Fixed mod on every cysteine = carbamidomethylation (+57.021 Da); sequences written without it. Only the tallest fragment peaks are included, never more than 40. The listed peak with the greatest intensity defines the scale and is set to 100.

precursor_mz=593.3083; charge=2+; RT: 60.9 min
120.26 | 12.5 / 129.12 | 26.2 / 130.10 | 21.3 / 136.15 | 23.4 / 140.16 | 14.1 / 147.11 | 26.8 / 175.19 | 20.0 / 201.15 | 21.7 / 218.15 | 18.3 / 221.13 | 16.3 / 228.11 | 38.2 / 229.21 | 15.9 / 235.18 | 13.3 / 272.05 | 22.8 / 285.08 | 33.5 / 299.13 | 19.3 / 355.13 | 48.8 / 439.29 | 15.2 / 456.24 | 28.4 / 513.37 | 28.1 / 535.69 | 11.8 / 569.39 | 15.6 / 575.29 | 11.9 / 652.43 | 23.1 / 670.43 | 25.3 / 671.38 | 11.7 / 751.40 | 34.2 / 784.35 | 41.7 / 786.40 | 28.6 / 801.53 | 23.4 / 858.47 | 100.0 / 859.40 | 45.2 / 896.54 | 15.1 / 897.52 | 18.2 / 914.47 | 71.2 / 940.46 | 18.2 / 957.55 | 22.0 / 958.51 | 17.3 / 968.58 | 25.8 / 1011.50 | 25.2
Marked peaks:
147.11	y1
218.15	y2
652.43	y6
751.40	y7
914.47	y8
272.05	b3
784.35	b7
897.52	b8
968.58	b9
129.12	y1-H2O
201.15	y2-NH3
940.46	a9
1011.50	a10
136.15	imm. Y
Proposed sequence: DGVYVLDLAAK and a sodium ion in place of a proton (+21.982 Da), position not fixed by the fragments (fairly high)
Species: Homo sapiens
Measured neutral mass: 1184.602 Da

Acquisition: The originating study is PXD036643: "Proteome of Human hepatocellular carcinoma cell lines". Sample: Homo sapiens. Conditions of this sample: run type: fraction series; strain: HCCLM3; material: cultured cells; health: hepatocellular carcinoma; medium: DMEM with 10% fetal bovine serum; extract: whole-cell lysate tryptic peptides, high-pH reversed-phase fractionated; fraction: 3. The digestion used trypsin. The instrument in this experiment was Q Exactive HF; ions were fragmented by HCD. Expect fragment mass errors of up to 0.5 m/z.